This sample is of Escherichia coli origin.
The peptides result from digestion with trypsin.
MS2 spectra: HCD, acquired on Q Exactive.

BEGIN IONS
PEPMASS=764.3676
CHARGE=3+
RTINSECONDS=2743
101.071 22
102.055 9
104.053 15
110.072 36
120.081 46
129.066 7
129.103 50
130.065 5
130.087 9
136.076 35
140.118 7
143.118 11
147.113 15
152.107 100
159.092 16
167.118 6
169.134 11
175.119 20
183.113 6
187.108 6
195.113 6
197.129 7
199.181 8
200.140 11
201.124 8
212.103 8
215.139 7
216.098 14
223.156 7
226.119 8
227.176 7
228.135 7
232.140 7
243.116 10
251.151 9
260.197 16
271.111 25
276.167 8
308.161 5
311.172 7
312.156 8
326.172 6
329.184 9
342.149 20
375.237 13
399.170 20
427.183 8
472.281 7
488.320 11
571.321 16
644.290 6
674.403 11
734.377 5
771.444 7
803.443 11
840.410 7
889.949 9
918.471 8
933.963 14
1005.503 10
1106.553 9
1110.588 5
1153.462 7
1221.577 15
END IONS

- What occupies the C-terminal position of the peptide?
  R (arginine).

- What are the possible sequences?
  * TNADLEK(+68.03)MVDTSDEWIVTR (0.99)

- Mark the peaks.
  175.119 (y1); 276.167 (y2); 375.237 (y3); 488.320 (y4); 674.403 (y5); 803.443 (y6); 918.471 (y7); 1005.503 (y8); 1106.553 (y9); 1221.577 (y10); 216.098 (b2); 644.290 (b6); 840.410 (b7); 102.055 (immonium E); 104.053 (immonium M); 159.092 (immonium W)